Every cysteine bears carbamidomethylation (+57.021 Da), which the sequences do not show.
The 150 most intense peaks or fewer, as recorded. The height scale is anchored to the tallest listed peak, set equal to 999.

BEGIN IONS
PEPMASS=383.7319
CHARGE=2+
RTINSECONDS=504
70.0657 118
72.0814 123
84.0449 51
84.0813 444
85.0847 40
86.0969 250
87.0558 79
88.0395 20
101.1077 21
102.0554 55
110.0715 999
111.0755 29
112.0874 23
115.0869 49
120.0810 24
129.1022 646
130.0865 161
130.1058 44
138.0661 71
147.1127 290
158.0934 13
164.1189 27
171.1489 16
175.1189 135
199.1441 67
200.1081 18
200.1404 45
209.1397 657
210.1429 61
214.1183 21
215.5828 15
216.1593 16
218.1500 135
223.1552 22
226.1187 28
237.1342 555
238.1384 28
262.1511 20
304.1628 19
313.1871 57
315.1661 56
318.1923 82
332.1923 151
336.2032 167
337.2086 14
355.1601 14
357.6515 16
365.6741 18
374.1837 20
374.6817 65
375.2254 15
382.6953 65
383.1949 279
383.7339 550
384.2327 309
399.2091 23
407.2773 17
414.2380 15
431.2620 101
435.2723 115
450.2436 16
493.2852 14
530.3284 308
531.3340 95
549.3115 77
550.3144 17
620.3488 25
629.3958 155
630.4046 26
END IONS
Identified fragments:
147.1127,y(1)
218.1500,y(2)
332.1923,y(3)
431.2620,y(4)
530.3284,y(5)
629.3958,y(6)
237.1342,b(2)
336.2032,b(3)
435.2723,b(4)
549.3115,b(5)
620.3488,b(6)
129.1022,y(1)-H2O
130.0865,y(1)-NH3
200.1404,y(2)-H2O
315.1661,y(3)-NH3
414.2380,y(4)-NH3
318.1923,b(3)-H2O
209.1397,a(2)
407.2773,a(4)
383.7339,parent++
171.1489,internal VV-CO
199.1441,internal VV
214.1183,internal VN
313.1871,internal VVN
72.0814,imm. V
84.0813,imm. K-NH3
87.0558,imm. N
101.1077,imm. K
110.0715,imm. H
85.0847,imm. K-NH3 13C
111.0755,imm. H 13C
130.1058,y(1)-H2O 13C
210.1429,a(2) 13C
238.1384,b(2) 13C
337.2086,b(3) 13C
384.2327,parent++ 13C
531.3340,y(5) 13C
550.3144,b(5) 13C
630.4046,y(6) 13C
Candidate sequences: {"HVVVNAK": "very strong"}
Modifications: none
Theoretical neutral mass: 765.4497 Da
Error: -0.6 ppm
Intensity explained: 82%
Bonds covered: 6 of 6
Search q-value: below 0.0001
Organism: Nasonia vitripennis
Measured neutral mass: 765.449 Da

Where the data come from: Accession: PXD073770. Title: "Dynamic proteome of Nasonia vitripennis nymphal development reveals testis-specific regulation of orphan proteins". The sample under study is from Nasonia vitripennis. Cleaved with trypsin. Instrument used: Q Exactive HF.